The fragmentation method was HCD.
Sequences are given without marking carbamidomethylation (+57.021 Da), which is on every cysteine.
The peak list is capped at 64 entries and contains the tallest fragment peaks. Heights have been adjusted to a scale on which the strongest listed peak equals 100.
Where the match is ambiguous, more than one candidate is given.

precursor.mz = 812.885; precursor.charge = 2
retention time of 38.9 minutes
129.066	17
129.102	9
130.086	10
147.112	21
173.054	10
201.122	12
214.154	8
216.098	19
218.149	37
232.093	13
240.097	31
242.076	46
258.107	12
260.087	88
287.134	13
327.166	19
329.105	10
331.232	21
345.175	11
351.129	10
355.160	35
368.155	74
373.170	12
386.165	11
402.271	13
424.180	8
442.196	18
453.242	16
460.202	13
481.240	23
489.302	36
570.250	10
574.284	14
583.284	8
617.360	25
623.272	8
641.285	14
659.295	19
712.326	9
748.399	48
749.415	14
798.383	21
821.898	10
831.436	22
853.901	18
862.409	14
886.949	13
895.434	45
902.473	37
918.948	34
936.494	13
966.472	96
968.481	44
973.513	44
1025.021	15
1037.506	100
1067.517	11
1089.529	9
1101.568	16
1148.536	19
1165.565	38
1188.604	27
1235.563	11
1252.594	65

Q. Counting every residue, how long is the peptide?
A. 16 residues in total.

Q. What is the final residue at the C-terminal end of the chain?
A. Residue: lysine (K).

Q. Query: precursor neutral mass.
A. The expression (m/z − 1.00728) × 2 evaluates to 1623.755 Da.

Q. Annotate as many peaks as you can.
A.
y1-H2O 129.102
y1-NH3 130.086
y1 147.112
b2 173.054
y2-NH3 201.122
int SQ 216.098
y2 218.149
a3 232.093
b3-H2O 242.076
b3 260.087
int SQA 287.134
y3 331.232
a4 345.175
b4-H2O 355.160
b4 373.170
y4 402.271
b5 460.202
y5 489.302
b6-H2O 570.250
y11-H2O++ 574.284
y11++ 583.284
y6 617.360
b7-H2O 641.285
b7 659.295
b8-H2O 712.326
y7 748.399
y8-CH4SO 831.436
y8 895.434
y9-CH4SO 902.473
y9 966.472
y10-CH4SO 973.513
y10 1037.506
y11-CH4SO 1101.568
y11-NH3 1148.536
y11 1165.565
y12-CH4SO 1188.604
y12-NH3 1235.563
y12 1252.594

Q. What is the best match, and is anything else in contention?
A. DGSLSQAAM(+15.99)MQSALAK (98%)

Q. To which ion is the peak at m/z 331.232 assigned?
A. The peak at m/z 331.232 comes from y3, that is, the last 3 residues (LAK), charge 1+.

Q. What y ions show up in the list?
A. y1, y2, y3, y4, y5, y6, y7, y8, y9, y10, y11 and y12.